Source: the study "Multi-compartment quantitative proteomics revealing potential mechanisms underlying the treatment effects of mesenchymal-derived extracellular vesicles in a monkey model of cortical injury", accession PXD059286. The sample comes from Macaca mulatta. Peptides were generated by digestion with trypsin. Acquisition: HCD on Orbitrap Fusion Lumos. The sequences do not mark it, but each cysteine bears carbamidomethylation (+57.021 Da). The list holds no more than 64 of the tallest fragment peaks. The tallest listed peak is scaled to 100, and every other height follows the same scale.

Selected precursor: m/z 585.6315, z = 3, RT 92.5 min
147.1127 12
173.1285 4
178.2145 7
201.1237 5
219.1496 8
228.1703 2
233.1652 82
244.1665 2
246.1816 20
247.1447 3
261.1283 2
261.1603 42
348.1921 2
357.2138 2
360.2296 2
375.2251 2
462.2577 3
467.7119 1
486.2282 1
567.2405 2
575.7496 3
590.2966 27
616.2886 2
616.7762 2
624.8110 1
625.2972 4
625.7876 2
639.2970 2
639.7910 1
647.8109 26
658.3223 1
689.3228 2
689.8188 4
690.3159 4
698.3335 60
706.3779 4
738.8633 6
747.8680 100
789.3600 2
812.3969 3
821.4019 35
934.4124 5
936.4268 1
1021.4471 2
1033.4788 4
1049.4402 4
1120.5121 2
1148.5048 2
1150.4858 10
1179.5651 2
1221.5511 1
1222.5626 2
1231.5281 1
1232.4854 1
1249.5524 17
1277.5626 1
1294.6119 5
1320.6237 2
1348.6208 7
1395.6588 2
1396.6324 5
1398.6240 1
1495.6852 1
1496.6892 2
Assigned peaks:
mz,ion
147.1127,y1 +K
246.1816,y2 +V
375.2251,y3 +E
462.2577,y4 +S
706.3779,y6 +PF
590.2966,y10 2+
1294.6119,y11 +N[Deamidated]
647.8109,y11 2+
1395.6588,y12 +T
698.3335,y12 2+
747.8680,y13 2+ +V
821.4019,y14 2+ +F
261.1603,b2 +LF
360.2296,b3 +V
228.1703,y2-H2O
357.2138,y3-H2O
639.2970,y11-NH3 2+
689.3228,y12-H2O 2+
689.8188,y12-NH3 2+
738.8633,y13-H2O 2+
812.3969,y14-H2O 2+
233.1652,a2
173.1285,VT-CO internal
201.1237,VT internal
219.1496,FV-CO internal
247.1447,FV internal
348.1921,FVT internal
690.3159,y12-NH3 2+ M+1
Interpretation: LFVTN[Deamidated]GERMPFSEVK 99%
Mods: deamidation on N5 | Calculated monoisotopic mass: 1753.8709 Da | Bonds covered: 10 of 14 | Neutral mass: 1753.873 Da | Residues whose order the peaks leave open: G6-M9, P10-F11